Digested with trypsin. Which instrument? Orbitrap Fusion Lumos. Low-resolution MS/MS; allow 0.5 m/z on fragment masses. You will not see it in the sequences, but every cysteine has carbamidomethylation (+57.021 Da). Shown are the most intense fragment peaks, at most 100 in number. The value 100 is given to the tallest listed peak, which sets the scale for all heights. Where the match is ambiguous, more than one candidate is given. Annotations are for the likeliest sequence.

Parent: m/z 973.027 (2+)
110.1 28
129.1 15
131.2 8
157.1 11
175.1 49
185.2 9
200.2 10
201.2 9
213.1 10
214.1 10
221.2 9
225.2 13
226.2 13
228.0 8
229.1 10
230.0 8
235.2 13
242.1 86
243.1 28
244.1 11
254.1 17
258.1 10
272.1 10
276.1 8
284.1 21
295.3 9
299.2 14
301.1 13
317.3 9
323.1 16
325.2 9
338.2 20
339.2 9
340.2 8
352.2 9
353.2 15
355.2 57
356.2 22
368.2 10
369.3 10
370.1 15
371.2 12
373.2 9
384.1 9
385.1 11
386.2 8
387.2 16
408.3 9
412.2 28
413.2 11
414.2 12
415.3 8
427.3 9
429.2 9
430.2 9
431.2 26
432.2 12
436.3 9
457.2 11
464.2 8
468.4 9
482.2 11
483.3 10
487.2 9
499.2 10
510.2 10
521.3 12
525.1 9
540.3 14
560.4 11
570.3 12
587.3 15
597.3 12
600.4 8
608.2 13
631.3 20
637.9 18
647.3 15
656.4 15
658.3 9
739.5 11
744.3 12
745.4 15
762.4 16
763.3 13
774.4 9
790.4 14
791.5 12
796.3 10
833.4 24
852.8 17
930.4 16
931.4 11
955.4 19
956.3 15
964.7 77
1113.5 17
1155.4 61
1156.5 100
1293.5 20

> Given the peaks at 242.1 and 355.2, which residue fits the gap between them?
Observed difference: 113.1. Matching residue: leucine or isoleucine (L/I). Residue mass: 113.1.

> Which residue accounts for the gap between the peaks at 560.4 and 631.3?
Taking the difference yields 70.9, in agreement with alanine (A), residue mass 71.0.

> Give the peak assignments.
242.1  b2
1155.4  y10
355.2  b3
175.1  y1
110.1  imm H
431.2  y4
631.3  y6
338.2  b3-NH3
762.4  a7
930.4  y8
299.2  y3-H2O
790.4  b7
225.2  b2-NH3
744.3  y7
931.4  y8 iso1
560.4  y5
739.5  y13 2+
214.1  a2
229.1  y2-NH3
468.4  b4
317.3  y3

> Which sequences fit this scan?
IQLLGQHPQWLAENAAR
Match confidence: 99%

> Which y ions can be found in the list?
y1, y3, y4, y5, y6, y7, y8, y10 and y13.

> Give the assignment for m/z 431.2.
At m/z 431.2: y4, corresponding to the last 4 residues (NAAR), charge 1+.